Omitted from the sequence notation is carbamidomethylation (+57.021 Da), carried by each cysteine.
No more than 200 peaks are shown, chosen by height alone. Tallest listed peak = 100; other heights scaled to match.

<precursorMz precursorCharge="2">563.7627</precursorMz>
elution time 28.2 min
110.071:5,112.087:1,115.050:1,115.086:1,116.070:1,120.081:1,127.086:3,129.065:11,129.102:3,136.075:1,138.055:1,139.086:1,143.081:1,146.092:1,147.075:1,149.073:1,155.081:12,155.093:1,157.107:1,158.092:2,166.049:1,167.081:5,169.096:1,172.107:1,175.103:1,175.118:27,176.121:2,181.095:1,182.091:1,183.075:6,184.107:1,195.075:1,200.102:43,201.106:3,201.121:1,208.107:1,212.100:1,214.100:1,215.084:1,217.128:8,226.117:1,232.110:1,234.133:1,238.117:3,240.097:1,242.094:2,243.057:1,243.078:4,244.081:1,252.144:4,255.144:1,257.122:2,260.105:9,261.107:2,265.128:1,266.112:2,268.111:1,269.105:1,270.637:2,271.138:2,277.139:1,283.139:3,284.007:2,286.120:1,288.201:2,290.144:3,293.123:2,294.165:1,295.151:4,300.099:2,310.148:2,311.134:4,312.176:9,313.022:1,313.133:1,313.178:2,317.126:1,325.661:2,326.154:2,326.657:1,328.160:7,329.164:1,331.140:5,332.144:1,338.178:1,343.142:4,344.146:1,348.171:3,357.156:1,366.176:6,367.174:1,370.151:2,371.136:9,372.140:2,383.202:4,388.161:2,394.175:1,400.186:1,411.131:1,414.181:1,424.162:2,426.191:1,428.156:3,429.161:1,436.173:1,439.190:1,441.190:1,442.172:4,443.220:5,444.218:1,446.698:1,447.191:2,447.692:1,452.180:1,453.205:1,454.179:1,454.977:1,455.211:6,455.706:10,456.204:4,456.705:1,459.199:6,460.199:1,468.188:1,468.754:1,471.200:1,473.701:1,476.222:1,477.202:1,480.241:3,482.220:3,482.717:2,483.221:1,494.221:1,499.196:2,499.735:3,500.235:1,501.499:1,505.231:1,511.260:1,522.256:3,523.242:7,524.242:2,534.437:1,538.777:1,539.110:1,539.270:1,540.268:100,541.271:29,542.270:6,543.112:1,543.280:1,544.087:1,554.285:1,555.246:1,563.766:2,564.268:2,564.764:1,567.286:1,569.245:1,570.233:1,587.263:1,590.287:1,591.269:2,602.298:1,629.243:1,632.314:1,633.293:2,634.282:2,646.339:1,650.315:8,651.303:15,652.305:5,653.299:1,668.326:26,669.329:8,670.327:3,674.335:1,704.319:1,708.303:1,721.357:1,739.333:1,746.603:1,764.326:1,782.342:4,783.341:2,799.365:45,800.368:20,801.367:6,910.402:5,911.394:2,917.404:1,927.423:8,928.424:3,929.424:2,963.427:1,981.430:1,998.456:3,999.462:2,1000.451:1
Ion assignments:
m/z 540.27: y(4)+
m/z 799.37: y(6)+
m/z 200.10: b(3)+
m/z 541.27: y(4)+ iso1
m/z 175.12: y(1)+
m/z 668.33: y(5)+
m/z 800.37: y(6)+ iso1
m/z 651.30: y(5)-NH3+
m/z 129.07: b(2)+
m/z 455.71: y(7)-NH3++
m/z 312.18: y(2)+
m/z 260.11: QM internal
m/z 669.33: y(5)+ iso1
m/z 927.42: y(7)+
m/z 523.24: y(4)-NH3+
m/z 328.16: b(4)+
m/z 801.37: y(6)+ iso2
m/z 542.27: y(4)+ iso2
m/z 459.20: b(5)+
m/z 652.31: y(5)-NH3+ iso1
m/z 443.22: y(3)+
m/z 910.40: y(7)-NH3+
m/z 110.07: imm. H
m/z 331.14: AQM internal
m/z 782.34: y(6)-NH3+
m/z 311.13: b(4)-NH3+
m/z 442.17: b(5)-NH3+
m/z 456.20: y(7)-NH3++ iso1
m/z 295.15: y(2)-NH3+
m/z 928.42: y(7)+ iso1
m/z 201.11: b(3)+ iso1
m/z 998.46: y(8)+
m/z 670.33: y(5)+ iso2
m/z 499.74: y(8)++
m/z 522.26: y(4)-H2O+
m/z 388.16: QMQ internal
m/z 326.15: y(5)-NH3++
m/z 271.14: AAQ internal
m/z 310.15: b(4)-H2O+
m/z 564.27: precursor++ iso1
m/z 524.24: y(4)-NH3+ iso1
m/z 999.46: y(8)+ iso1
m/z 158.09: y(1)-NH3+
m/z 929.42: y(7)+ iso2
m/z 313.18: y(2)+ iso1
m/z 783.34: y(6)-NH3+ iso1
m/z 563.77: precursor++
m/z 176.12: y(1)+ iso1
m/z 261.11: QM internal iso1
m/z 115.09: AA-CO internal
m/z 226.12: QP internal
m/z 294.17: y(2)-H2O+
m/z 564.76: precursor++ iso2
m/z 269.11: MH internal
m/z 182.09: b(3)-H2O+
m/z 143.08: AA internal
m/z 555.25: precursor-NH3++
m/z 400.19: y(6)++
m/z 357.16: MQP internal
m/z 172.11: a(3)+
m/z 981.43: y(8)-NH3+
m/z 441.19: b(5)-H2O+
m/z 232.11: QM-CO internal
m/z 570.23: b(6)-NH3+
m/z 112.09: imm. R-NH3
m/z 456.71: y(7)-NH3++ iso2
m/z 569.25: b(6)-H2O+
m/z 332.14: AQM internal iso1
m/z 460.20: b(5)+ iso1
m/z 157.11: y(1)-H2O+
m/z 426.19: y(3)-NH3+
m/z 587.26: b(6)+
m/z 326.66: y(5)-NH3++ iso1
m/z 500.24: y(8)++ iso1
m/z 329.16: b(4)+ iso1
Possible peptides:
1. GAAQMQPMHR: almost certain, 99%
Mods: none | Chemical formula: C45H75N17O13S2 | Calculated mass: 1125.5172 Da | Mass error: -5.6 ppm | Explained intensity: 72% | Backbone bonds with an ion: 8 of 9 | Protein match: Transcription factor SOX-2 (SOX2, P48431) | Residues the ladder does not order: G1-A2

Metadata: Sample origin: Homo sapiens. Acquired with HCD fragmentation.